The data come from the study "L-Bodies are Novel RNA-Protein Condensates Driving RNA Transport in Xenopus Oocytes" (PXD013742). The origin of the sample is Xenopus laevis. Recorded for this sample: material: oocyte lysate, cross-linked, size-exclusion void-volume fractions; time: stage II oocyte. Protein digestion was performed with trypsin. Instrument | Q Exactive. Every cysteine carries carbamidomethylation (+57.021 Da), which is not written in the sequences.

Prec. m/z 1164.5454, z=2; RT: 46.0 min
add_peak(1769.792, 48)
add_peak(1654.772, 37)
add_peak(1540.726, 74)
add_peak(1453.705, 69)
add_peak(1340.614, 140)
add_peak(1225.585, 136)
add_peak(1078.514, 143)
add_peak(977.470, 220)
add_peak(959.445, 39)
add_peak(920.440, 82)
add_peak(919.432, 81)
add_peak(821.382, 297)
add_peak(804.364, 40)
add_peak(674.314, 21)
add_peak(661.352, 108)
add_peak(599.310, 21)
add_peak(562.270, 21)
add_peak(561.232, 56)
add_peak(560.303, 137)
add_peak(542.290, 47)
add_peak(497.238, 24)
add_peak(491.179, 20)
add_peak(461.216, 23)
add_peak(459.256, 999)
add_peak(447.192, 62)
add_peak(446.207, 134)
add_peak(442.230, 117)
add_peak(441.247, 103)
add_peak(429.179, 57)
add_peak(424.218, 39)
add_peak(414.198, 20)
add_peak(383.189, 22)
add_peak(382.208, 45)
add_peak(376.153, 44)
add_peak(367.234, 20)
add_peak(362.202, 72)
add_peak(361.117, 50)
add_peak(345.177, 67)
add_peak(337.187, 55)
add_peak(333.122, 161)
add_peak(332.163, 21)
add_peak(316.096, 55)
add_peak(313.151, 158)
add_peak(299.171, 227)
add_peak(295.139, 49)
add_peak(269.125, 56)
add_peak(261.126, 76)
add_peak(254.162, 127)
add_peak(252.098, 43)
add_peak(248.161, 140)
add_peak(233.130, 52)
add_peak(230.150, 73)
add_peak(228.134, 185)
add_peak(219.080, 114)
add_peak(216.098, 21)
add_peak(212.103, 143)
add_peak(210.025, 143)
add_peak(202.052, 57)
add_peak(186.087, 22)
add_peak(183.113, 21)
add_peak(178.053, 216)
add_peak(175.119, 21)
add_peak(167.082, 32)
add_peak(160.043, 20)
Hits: {"INAM[Oxidation]LDNSLDFTGVCTTPNTK": 0.99}
Mods: oxidation on M4; Elemental formula: C97H158N26O36S2; Monoisotopic mass: 2327.0773 Da; Explained intensity: 77%; Observed mass: 2327.076 Da
Fragment assignments:
y4	459.256
y7	821.382
b3	299.171
y9	977.470
b2	228.134
int. NAM[Oxidation]	333.122
int. TPN	313.151
int. PN	212.103
y10	1078.514
y2	248.161
y12	1340.614
y5	560.303
y11	1225.585
b4	446.207
y4-NH3	442.230
int. AM[Oxidation]	219.080
y6	661.352
y4-H2O	441.247
int. M[Oxidation]L	261.126
y14	1540.726
y2-H2O	230.150
y3	362.202
y13	1453.705
y3-NH3	345.177
int. AM[Oxidation]LD	447.192
b4-NH3	429.179
int. M[Oxidation]L-CO	233.130
int. TPN-H2O	295.139
y16	1769.792
y5-H2O	542.290
b4-CH4SO	382.208
int. M[Oxidation]LD	376.153
y15	1654.772
int. NA	186.087
int. NT	216.098
int. AM[Oxidation]L	332.163
b6	674.314
int. TTPN	414.198